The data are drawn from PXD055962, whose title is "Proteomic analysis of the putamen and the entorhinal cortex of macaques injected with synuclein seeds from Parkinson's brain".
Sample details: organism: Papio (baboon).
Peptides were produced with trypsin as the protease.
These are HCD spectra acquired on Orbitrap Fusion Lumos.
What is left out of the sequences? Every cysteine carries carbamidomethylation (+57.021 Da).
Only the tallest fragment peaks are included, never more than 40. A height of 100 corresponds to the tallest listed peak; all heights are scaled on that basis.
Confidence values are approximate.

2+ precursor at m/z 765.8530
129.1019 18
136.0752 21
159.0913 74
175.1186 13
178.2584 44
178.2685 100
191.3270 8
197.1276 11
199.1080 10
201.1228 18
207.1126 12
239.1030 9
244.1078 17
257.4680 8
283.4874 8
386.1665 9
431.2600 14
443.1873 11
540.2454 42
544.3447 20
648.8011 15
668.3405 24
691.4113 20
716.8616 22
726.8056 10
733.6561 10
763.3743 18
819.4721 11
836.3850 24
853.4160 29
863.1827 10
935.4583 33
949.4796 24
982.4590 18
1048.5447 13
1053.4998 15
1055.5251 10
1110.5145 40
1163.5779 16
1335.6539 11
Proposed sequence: FSWGAEGQKPGFGY (confidence 99%)
PTMs: none | Elemental formula: C73H95N17O20 | Calculated mass: 1529.6939 Da | Share of listed intensity explained: 43% | Protein: Myelin basic protein (MBP, A0A8I5NVH2) | Neutral mass: 1529.691 Da | Cleavage: one end was not made by the enzyme | Residues the ladder does not order: F1-S2, G7-Q8, G13-Y14
Assignments: imm Y (136.0752), imm W (159.0913), a2 (207.1126), y2 (239.1030), internal WG (244.1078), y3 (386.1665), y4 (443.1873), y5 (540.2454), y12 2+ (648.8011), y6 (668.3405), y8-NH3 (836.3850), y8 (853.4160), y9 (982.4590), y10 (1053.4998), y11 (1110.5145)